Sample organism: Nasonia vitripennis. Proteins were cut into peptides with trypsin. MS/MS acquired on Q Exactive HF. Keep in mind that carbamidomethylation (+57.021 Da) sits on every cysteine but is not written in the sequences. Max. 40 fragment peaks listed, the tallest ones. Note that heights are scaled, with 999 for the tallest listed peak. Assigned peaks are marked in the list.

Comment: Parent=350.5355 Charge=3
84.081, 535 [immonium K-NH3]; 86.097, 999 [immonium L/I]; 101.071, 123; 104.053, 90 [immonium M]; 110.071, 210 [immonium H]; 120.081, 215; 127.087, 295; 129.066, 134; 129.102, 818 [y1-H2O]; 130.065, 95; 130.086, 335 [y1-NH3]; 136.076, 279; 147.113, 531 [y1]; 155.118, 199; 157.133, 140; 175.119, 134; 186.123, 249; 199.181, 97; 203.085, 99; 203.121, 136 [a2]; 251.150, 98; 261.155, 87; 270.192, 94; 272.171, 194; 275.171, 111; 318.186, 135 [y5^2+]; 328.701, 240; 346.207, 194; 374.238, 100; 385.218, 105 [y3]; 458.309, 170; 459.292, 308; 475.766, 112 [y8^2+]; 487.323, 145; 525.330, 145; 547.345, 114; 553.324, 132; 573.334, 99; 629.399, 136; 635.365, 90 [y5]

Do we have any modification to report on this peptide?
Modifications to report: none.

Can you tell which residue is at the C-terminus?
The residue is lysine (K).

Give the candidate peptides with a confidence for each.
VMALHITHK (0.99)
Apparently also in the isolation window: AGIIAGAK, charge 2, m/z 350.72; its peaks: 129.066 = b2, 275.171 = y3, 346.207 = y4, 459.292 = y5, 629.399 = y7